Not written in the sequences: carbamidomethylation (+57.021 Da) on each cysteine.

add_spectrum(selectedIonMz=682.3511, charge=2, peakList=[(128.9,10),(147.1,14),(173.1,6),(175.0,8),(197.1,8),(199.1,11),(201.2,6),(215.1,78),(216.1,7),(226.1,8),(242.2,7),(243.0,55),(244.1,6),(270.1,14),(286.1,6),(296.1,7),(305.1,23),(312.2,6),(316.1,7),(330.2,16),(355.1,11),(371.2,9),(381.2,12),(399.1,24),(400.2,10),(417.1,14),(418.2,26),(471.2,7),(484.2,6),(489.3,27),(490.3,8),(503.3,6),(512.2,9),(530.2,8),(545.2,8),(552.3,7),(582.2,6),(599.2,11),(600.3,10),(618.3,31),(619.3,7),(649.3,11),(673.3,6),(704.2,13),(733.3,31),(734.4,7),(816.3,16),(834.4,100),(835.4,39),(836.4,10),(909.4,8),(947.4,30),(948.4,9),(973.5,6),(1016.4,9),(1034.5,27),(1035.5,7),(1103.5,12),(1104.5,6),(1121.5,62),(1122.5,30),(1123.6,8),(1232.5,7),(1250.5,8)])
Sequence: LESSITDEALGTK
Posterior probability: 99%
Mods: none; Theoretical neutral mass: 1362.6878 Da; Precursor mass error: -0.1 ppm; Intensity explained: 75%; Bond coverage: 11 of 12; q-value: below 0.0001; Protein: Oxidoreductase, molybdopterin binding (Tery_0060, Q11AA1); Residues: 79-91; Species: Trichodesmium erythraeum; Residues the ladder does not order: G11-T12
Assigned peaks: 147.1: y1 +K | 305.1: y3 +GT | 418.2: y4 +L | 489.3: y5 +A | 618.3: y6 +E | 733.3: y7 +D | 834.4: y8 +T | 947.4: y9 +I | 1034.5: y10 +S | 1121.5: y11 +S | 1250.5: y12 +E | 243.0: b2 +LE | 330.2: b3 +S | 417.1: b4 +S | 530.2: b5 +I | 471.2: y5-H2O | 816.3: y8-H2O | 1016.4: y10-H2O | 1103.5: y11-H2O | 552.3: y11-H2O 2+ | 1232.5: y12-H2O | 226.1: b2-NH3 | 312.2: b3-H2O | 399.1: b4-H2O | 512.2: b5-H2O | 215.1: a2 | 673.3: prec-H2O 2+ | 490.3: y5 M+1 | 619.3: y6 M+1 | 734.4: y7 M+1 | 835.4: y8 M+1 | 948.4: y9 M+1 | 1035.5: y10 M+1 | 1122.5: y11 M+1

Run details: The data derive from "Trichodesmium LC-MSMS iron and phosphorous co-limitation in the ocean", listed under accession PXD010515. Sample species: Trichodesmium erythraeum IMS101. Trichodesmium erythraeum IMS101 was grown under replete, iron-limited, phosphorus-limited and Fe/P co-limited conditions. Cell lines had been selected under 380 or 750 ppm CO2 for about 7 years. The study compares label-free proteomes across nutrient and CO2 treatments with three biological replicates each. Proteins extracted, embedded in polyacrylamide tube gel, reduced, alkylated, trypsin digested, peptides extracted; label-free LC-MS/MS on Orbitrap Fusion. Recorded for this sample: strain: IMS101. Protease used: trypsin. Instrument = Orbitrap Fusion. Fragment tolerance: 0.5 m/z.